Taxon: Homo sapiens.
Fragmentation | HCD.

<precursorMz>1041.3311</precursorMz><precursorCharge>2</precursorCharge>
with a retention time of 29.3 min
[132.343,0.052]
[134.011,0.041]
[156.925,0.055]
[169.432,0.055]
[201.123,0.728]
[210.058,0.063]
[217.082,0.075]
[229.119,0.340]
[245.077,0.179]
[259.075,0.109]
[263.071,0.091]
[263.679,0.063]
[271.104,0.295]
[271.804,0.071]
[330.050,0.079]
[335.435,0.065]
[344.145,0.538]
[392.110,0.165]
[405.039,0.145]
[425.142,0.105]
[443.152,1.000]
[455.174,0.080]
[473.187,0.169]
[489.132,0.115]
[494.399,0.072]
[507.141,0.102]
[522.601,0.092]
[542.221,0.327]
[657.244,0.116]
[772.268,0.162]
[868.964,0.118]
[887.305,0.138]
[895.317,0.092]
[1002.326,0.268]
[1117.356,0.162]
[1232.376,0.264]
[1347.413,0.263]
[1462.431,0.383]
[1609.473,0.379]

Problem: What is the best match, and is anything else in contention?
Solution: DLDEM(+15.99)DDDDDDDDVGDHD
Posterior probability: 99%

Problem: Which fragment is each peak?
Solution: [(443.15, "y4"), (201.12, "a2"), (344.15, "b3"), (1462.43, "y13"), (1609.47, "y14"), (229.12, "b2"), (542.22, "y5"), (271.10, "y2"), (1002.33, "y9"), (1232.38, "y11"), (1347.41, "y12"), (245.08, "int DE"), (473.19, "b4"), (392.11, "int DEM(+15.99)"), (772.27, "y7"), (1117.36, "y10"), (887.31, "y8"), (657.24, "y6"), (425.14, "y4-H2O"), (507.14, "int DEM(+15.99)D"), (263.07, "int M(+15.99)D"), (455.17, "b4-H2O"), (217.08, "int DE-CO")]

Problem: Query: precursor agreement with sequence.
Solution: theoretical_mz=1041.3296; error=+1.4 ppm.